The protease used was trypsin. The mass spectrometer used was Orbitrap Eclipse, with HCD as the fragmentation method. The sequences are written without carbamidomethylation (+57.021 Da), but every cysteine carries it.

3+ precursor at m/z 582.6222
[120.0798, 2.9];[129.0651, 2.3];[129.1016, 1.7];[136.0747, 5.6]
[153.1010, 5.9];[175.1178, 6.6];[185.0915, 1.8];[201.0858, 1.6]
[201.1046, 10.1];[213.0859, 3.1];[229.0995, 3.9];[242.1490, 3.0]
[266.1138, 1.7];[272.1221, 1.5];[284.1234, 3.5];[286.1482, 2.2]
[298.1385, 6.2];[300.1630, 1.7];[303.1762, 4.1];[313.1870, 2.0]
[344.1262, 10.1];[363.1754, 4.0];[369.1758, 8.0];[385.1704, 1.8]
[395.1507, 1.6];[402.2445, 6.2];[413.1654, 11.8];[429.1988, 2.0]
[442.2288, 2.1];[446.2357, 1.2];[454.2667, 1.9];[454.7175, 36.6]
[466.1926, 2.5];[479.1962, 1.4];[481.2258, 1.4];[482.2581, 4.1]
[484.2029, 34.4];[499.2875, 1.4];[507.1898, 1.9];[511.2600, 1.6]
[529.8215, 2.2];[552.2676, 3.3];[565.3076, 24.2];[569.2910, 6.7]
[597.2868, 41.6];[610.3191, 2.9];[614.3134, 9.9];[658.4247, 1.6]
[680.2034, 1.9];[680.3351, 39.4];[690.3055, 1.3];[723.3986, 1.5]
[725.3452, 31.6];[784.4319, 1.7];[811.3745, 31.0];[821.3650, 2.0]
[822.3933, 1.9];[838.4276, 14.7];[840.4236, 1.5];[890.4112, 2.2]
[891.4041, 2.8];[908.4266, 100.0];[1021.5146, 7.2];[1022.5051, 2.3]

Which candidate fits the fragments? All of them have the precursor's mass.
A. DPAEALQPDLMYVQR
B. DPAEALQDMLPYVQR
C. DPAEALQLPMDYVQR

Candidate C, DPAEALQLPMDYVQR. Count the b and y ions that match: 13 for A, 12 for B and 17 for C.

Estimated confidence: high, 99%
Marked peaks: 136.0747 Y immonium, 175.1178 y1, 185.0915 a2, 201.0858 int. AE, 201.1046 int. PM-CO, 213.0859 b2, 229.0995 int. PM, 242.1490 int. LQ, 266.1138 b3-H2O, 272.1221 int. AEA, 284.1234 b3, 286.1482 y2-NH3, 298.1385 int. PAE, 303.1762 y2, 313.1870 int. ALQ, 344.1262 int. PMD, 369.1758 int. PAEA, 385.1704 a4, 395.1507 b4-H2O, 402.2445 y3, 413.1654 b4, 442.2288 int. EALQ, 454.7175 y7++, 466.1926 b5-H2O, 482.2581 int. PAEAL, 484.2029 b5, 507.1898 int. PMDY, 511.2600 y8++, 565.3076 y4, 569.2910 a6, 597.2868 b6, 610.3191 int. PAEALQ, 680.3351 y5, 725.3452 b7, 811.3745 y6, 838.4276 b8, 890.4112 y7-H2O, 891.4041 y7-NH3, 908.4266 y7, 1021.5146 y8